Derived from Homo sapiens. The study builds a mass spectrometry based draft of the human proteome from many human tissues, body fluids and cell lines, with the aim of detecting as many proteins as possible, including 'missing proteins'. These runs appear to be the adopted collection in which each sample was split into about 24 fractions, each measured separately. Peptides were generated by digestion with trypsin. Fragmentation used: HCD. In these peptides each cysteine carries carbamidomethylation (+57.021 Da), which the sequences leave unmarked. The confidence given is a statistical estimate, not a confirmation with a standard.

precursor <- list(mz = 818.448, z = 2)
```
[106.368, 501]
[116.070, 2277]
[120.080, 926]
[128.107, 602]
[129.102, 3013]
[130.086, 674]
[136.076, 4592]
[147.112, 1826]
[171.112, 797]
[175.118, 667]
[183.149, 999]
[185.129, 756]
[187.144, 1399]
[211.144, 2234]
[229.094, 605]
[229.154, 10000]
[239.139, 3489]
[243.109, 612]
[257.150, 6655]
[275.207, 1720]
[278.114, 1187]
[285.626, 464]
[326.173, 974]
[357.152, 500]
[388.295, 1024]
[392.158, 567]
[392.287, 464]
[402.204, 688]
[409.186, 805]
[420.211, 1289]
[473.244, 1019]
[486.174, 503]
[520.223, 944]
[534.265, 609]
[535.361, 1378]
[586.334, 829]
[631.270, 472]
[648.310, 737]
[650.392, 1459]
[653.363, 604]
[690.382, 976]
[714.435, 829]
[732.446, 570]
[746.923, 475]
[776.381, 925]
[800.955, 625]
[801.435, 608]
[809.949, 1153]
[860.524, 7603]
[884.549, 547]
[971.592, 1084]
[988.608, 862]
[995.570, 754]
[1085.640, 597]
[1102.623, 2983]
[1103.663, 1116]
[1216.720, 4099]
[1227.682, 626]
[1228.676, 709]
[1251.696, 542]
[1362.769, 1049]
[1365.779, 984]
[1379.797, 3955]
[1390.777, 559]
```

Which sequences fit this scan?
{"[+42.0106]-TLYNNQPIDFLKK": "90%"}

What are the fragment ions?
- y1, 147.11
- y2, 275.21
- y3, 388.30
- y4, 535.36
- y5, 650.39
- y7, 860.52
- y9, 1102.62
- y11²⁺, 690.38
- y12²⁺, 746.92
- b2, 257.15
- b3, 420.21
- b4, 534.27
- b5, 648.31
- y1-H2O, 129.10
- y1-NH3, 130.09
- b2-H2O, 239.14
- b3-H2O, 402.20
- b5-NH3, 631.27
- a1, 116.07
- a2, 229.15
- internal-PI-CO, 183.15
- internal-PI, 211.14
- internal-NN, 229.09
- internal-NQ, 243.11
- internal-YN, 278.11
- internal-PID, 326.17
- internal-NNQ, 357.15
- internal-YNN, 392.16
- imm(F), 120.08
- imm(Y), 136.08

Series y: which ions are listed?
y1, y2, y3, y4, y5, y7, y9, y11 and y12.

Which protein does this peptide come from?
Bleomycin hydrolase (BLMH, Q13867), residues 298 to 310.

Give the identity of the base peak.
Peak at m/z 229.154, assigned a2: the first 2 residues (TL), charge 1+, minus CO.

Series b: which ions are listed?
b2, b3, b4 and b5.